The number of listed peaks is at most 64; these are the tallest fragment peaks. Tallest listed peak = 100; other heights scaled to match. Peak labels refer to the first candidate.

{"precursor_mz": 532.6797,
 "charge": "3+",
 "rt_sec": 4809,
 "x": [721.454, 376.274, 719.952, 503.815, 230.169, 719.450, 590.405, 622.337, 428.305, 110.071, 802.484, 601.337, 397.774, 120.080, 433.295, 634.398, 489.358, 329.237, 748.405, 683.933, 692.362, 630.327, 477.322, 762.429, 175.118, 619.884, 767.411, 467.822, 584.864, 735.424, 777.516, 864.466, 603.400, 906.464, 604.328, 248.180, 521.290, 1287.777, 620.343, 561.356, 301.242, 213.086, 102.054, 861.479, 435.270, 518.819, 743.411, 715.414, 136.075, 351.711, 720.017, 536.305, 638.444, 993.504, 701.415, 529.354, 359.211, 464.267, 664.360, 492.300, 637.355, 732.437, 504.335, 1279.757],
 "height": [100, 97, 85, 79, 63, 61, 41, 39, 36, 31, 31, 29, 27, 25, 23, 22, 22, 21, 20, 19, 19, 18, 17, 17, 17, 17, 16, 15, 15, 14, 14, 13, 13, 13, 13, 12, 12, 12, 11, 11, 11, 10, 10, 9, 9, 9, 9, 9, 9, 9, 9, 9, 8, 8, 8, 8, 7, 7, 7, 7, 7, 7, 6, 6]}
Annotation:
376.274	y1
477.322	y2
590.405	y3
802.484	y5
584.864	y8^2+
634.398	y9^2+
329.237	b1
428.305	b2
638.444	b4
397.774	b5^2+
503.815	b7^2+
777.516	b5-NH3
301.242	a1
230.169	whole tag
Call: [+229.1629]-VVPIRPDLTK[+229.1629]
Chance of being right: 99%
Chemical formula: C68[13C]8H132N16[15N]2O18; Precursor error: -0.2 ppm; Matched intensity: 35%; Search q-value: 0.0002; Protein: folate gamma-glutamyl hydrolase (GGH, A0ABI7WHL4); Residues: 70-79; Taxon: Felis catus; Order taken from the database: P3-I4, P6-D7

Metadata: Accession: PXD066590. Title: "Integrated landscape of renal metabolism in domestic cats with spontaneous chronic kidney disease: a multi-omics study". The sample was taken from Felis catus. The sample: material: kidney cortex. The proteins had been digested by trypsin. Source instrument: Orbitrap Fusion Lumos.